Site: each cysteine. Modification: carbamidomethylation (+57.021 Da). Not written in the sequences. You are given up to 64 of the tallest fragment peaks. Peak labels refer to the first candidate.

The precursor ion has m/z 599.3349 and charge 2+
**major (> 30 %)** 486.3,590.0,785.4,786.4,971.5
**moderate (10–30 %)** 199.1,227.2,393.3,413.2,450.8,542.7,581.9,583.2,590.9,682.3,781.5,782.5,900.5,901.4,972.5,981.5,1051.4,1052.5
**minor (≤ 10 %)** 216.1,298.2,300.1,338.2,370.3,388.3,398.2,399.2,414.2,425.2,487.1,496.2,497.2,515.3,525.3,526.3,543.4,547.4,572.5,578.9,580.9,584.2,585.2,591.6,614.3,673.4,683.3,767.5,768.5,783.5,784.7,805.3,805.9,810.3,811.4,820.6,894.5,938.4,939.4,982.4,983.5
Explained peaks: 785.4 -> y6, 971.5 -> y8, 486.3 -> y8++, 590.0 -> precursor-H2O++, 786.4 -> y6 isotope, 900.5 -> y7, 413.2 -> b4, 972.5 -> y8 isotope, 393.3 -> y6++, 542.7 -> y9++, 227.2 -> b2, 199.1 -> a2, 901.4 -> y7 isotope, 1051.4 -> b9, 450.8 -> y7++, 1052.5 -> b9 isotope, 810.3 -> b7, 938.4 -> b8, 388.3 -> y3, 525.3 -> y4, 811.4 -> b7 isotope, 939.4 -> b8 isotope, 673.4 -> b6, 298.2 -> b3, 414.2 -> b4 isotope
Sequence: LLADPYHQIK
Reliability: confident
Modifications: none
Precursor error: -0.1 ppm
Intensity explained: 67%
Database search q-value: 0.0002
Observed mass: 1196.655 Da

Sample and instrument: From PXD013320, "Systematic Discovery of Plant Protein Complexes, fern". Sample species: Ceratopteris richardii. Conditions of this sample: run type: fraction series; material: frond extract; extract: native extract, size exclusion chromatography. Digestion: trypsin. MS instrument: Orbitrap Fusion. Fragments were measured at unit resolution, so match them within 0.5 m/z.